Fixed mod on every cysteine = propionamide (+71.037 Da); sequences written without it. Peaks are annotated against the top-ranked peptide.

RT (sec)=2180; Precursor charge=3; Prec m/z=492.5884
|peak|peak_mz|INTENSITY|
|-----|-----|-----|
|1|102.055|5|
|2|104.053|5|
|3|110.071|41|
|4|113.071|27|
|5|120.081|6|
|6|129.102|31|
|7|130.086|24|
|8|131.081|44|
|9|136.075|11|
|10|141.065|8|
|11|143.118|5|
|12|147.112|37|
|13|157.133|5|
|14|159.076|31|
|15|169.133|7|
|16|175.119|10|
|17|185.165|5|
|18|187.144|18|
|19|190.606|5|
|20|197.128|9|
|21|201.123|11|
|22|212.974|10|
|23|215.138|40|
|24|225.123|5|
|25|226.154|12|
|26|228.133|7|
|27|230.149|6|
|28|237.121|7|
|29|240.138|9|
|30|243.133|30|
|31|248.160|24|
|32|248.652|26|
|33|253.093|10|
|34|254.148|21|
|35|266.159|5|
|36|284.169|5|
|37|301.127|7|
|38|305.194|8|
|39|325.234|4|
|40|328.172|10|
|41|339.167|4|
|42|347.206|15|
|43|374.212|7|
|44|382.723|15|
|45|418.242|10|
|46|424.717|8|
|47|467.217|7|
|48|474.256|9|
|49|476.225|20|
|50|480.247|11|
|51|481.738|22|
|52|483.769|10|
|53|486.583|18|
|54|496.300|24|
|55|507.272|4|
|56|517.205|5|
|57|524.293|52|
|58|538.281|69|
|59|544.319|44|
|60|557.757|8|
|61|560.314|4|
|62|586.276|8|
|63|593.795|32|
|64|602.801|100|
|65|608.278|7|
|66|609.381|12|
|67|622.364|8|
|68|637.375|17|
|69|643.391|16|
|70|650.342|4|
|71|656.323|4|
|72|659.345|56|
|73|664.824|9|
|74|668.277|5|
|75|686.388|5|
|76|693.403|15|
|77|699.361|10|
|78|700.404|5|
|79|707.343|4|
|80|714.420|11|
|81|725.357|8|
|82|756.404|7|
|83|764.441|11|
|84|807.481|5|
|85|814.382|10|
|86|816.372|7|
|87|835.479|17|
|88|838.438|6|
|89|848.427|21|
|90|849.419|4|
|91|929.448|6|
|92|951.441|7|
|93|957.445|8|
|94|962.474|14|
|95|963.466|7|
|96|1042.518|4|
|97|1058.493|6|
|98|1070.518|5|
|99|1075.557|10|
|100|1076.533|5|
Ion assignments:
147.112 → y1 +K
248.160 → y2 +T
480.247 → y4 +TM
848.427 → y7 +PRD
424.717 → y7^2
962.474 → y8 +N
481.738 → y8^2
1075.557 → y9 +I
538.281 → y9^2
602.801 → y10^2 +E
659.345 → y11^2 +I
159.076 → b2 +GT
129.102 → y1-H2O
130.086 → y1-NH3
230.149 → y2-H2O
593.795 → y10-H2O^2
650.342 → y11-H2O^2
141.065 → b2-H2O
254.148 → b3-H2O
656.323 → b12-H2O^2
131.081 → a2
486.583 → prec-H2O^3
102.055 → imm(E)
104.053 → imm(M)
What it could be:
1. GTIEINPRDTMTK [0.99]
Mods: none
Molecular formula: C61H106N18O22S
Precursor error: -1.1 ppm
Bonds covered: 8 of 12
Protein match: Zeta-crystallin (CRYZ, O97764)
Position in protein: 250-262
Species: Bos taurus
Residues whose order the peaks leave open: G1-T2, P7-D9, T10-M11
Apparently also in the isolation window: TRPPVAAAAVGLAQR, 3+, precursor 493.29. Ions: y1 175.119, y3 374.212, y5 544.319, b6 622.364, y6 643.391, b7 693.403, y7 714.420, b8 764.441, b9 835.479

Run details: The sample was obtained from Bos taurus. Sample details: strain: German Holstein; material: kidney cortex and medulla; medium: total mixed ration, 15% crude protein. Protease used: trypsin. Tandem mass spectra were obtained on Q Exactive HF.